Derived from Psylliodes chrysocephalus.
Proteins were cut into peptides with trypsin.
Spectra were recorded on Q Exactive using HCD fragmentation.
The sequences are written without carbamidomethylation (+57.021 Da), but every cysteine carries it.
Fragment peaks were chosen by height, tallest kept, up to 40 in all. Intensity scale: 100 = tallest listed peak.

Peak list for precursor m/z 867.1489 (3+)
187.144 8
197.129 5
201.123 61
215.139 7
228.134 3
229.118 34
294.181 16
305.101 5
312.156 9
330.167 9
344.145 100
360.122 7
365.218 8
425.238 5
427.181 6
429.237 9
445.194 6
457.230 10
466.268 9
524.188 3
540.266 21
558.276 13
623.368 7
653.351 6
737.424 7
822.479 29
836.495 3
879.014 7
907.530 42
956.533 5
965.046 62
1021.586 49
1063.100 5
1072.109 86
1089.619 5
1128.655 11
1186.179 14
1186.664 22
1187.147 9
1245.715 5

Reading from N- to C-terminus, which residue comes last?
Lysine, i.e. K.

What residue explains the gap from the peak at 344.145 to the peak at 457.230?
The spacing of 113.085 matches leucine or isoleucine (L/I), whose residue mass is 113.084.

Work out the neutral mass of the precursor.
Applying (m/z − 1.00728) × 3 yields 2598.425 Da.

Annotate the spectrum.
- 294.181: y2 +FK
- 365.218: y3 +A
- 466.268: y4 +T
- 822.479: y8
- 1089.619: y11 +PVA
- 1245.715: y12 +R
- 623.368: y12^2+
- 737.424: y14^2+ +ID
- 879.014: y17^2+ +LGL
- 907.530: y18^2+ +G
- 965.046: y19^2+ +D
- 1021.586: y20^2+ +I
- 1072.109: y21^2+ +T
- 1128.655: y22^2+ +I
- 1186.179: y23^2+ +D
- 229.118: b2 +DL
- 344.145: b3 +D
- 457.230: b4 +I
- 558.276: b5 +T
- 956.533: y19-NH3^2+
- 1063.100: y21-H2O^2+
- 540.266: b5-H2O
- 653.351: b6-H2O
- 201.123: a2
- 429.237: a4
- 187.144: int IT-CO
- 197.129: int PV
- 215.139: int IT
- 228.134: int GLG
- 312.156: int DIT-H2O
- 330.167: int DIT

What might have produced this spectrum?
DLDITIDGLGLIDRPVAATLATAFK
Estimated probability: 99%

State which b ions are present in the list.
b2, b3, b4 and b5.

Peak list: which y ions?
y2, y3, y4, y8, y11, y12, y14, y17, y18, y19, y20, y21, y22 and y23.

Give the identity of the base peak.
Assignment for m/z 344.145: b3, i.e. the first 3 residues (DLD), charge 1+.

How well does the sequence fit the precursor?
Calc. m/z 867.1496, error -0.8 ppm.